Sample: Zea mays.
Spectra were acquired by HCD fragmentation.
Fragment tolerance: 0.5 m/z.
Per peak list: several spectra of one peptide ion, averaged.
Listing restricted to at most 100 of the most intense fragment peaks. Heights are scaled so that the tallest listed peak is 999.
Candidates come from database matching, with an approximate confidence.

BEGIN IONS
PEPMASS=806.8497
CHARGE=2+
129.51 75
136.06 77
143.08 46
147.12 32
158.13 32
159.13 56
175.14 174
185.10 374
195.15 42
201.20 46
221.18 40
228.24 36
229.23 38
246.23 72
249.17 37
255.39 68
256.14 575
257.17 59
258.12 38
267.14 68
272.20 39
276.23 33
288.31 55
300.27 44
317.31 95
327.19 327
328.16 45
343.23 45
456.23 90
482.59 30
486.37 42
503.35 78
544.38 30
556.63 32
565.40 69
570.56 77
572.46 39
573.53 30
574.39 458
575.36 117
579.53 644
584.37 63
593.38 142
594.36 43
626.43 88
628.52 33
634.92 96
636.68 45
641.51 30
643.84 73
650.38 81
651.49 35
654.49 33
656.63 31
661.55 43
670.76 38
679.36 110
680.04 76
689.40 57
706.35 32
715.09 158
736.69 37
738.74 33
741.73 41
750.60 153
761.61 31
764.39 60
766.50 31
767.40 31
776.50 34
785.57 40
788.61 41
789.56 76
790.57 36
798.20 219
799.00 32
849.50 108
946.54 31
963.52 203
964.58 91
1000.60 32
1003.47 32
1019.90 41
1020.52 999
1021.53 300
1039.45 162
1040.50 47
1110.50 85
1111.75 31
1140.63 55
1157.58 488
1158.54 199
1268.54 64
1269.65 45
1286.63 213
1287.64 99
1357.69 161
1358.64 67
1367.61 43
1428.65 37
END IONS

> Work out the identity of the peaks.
{"175.14": "y1 +R", "246.23": "y2 +A", "317.31": "y3 +A", "503.35": "y4 +W", "574.39": "y5 +A", "689.40": "y6 +D", "849.50": "y7 +C(+57.02)", "963.52": "y8 +N", "1020.52": "y9 +G", "1157.58": "y10 +H", "579.53": "y10^2+", "1286.63": "y11 +E", "643.84": "y11^2+", "1357.69": "y12 +A", "679.36": "y12^2+", "1428.65": "y13 +A", "715.09": "y13^2+", "750.60": "y14^2+ +A", "185.10": "b2 +(+42.01)-AA", "256.14": "b3 +A", "327.19": "b4 +A", "456.23": "b5 +E", "593.38": "b6 +H", "650.38": "b7 +G", "764.39": "b8 +N", "1039.45": "b10 +C(+57.02)D", "1110.50": "b11 +A", "1367.61": "b13 +WA", "158.13": "y1-NH3", "229.23": "y2-NH3", "300.27": "y3-NH3", "486.37": "y4-NH3", "946.54": "y8-NH3", "1003.47": "y9-NH3", "1140.63": "y10-NH3", "634.92": "y11-H2O^2+", "565.40": "a6", "798.20": "precursor-H2O^2+", "159.13": "imm W", "594.36": "b6 isotope", "651.49": "b7 isotope", "964.58": "y8 isotope", "1021.53": "y9 isotope", "1040.50": "b10 isotope", "1158.54": "y10 isotope", "1287.64": "y11 isotope", "1358.64": "y12 isotope"}

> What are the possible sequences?
(+42.01)-AAAAEHGNC(+57.02)DAWAAR
ID confidence: confident

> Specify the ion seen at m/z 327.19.
The peak at m/z 327.19 is assigned to b4, which represents the first 4 residues (AAAA), charge 1+.

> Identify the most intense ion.
Ion y9 is the peak at m/z 1020.52: the last 9 residues (GNCDAWAAR), charge 1+.

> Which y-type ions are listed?
y1, y2, y3, y4, y5, y6, y7, y8, y9, y10, y11, y12, y13 and y14.